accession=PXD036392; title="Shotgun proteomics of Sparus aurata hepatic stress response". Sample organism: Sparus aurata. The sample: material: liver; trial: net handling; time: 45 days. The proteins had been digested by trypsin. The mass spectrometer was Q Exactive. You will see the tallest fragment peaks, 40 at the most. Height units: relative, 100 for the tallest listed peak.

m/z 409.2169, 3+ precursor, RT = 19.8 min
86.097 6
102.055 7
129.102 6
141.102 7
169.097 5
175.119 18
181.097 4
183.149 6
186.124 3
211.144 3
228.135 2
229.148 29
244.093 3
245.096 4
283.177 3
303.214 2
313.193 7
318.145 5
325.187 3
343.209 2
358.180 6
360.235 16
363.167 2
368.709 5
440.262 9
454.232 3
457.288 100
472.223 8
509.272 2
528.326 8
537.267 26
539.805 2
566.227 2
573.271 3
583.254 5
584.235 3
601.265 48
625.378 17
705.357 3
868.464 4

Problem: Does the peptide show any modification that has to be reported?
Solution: Yes. Modification list: oxidation on M1.

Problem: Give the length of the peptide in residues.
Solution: A total of 11 residues.

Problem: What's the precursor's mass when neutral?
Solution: It is 1224.629 Da, since (m/z − 1.00728) × 3 gives that value.

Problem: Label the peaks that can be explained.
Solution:
y1: 175.12
y2: 303.21
y3: 360.24
y4: 457.29
y4²⁺: 229.15
y5: 528.33
y6: 625.38
y6²⁺: 313.19
y8: 868.46
y10²⁺: 539.81
b2: 245.10
b3: 358.18
b4: 472.22
b5: 601.27
y3-NH3: 343.21
y4-NH3: 440.26
y7-H2O²⁺: 368.71
b2-CH4SO: 181.10
b5-CH4SO: 537.27
b5-H2O: 583.25
b5-NH3: 584.24
b7-CH4SO: 705.36
a5: 573.27
internal PA-CO: 141.10
internal PA: 169.10
internal PI-CO: 183.15
internal GK: 186.12
internal PI: 211.14
internal IN: 228.14
internal NE: 244.09
internal PGK: 283.18
internal PIN: 325.19
internal PINE: 454.23
immonium L/I: 86.10
immonium E: 102.06

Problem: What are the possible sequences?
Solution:
- M[Oxidation]PINEPAPGKR (0.99)